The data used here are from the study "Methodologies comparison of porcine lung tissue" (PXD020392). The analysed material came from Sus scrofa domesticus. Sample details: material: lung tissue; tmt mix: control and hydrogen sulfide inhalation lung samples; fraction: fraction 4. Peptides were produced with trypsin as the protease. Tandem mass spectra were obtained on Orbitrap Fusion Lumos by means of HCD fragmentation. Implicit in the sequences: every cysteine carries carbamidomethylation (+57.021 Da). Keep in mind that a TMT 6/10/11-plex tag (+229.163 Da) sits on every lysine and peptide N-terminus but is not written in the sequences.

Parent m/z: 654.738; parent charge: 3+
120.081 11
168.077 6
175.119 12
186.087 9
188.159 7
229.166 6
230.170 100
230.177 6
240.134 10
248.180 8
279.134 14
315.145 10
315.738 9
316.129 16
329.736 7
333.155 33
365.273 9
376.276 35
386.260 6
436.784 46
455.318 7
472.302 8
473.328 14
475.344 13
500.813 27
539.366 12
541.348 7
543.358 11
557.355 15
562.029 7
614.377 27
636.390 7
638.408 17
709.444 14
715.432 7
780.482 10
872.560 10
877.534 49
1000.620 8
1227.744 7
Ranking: {"KAVDAGLNVKPY": 0.99}
Modifications: only the fixed ones
Formula: C82[13C]12H155N18[15N]3O23
Calculated mass: 1961.1918 Da
Cleavages seen: 8 of 11
Protein match: Cytoplasmic aconitate hydratase (ACO1, A0A0B8RTY4)
Species: Sus scrofa
Specificity: one end was not made by the enzyme
Residues the ladder does not order: K1-A2, V3-D4, P11-Y12
Assigned peaks: 230.170 -> tag ion, 279.134 -> y2, 329.736 -> b2 2+, 436.784 -> b4 2+, 472.302 -> b5 2+, 500.813 -> b6 2+, 557.355 -> b7 2+, 614.377 -> b8 2+, 636.390 -> y3, 872.560 -> b4, 1000.620 -> b6, 1227.744 -> b8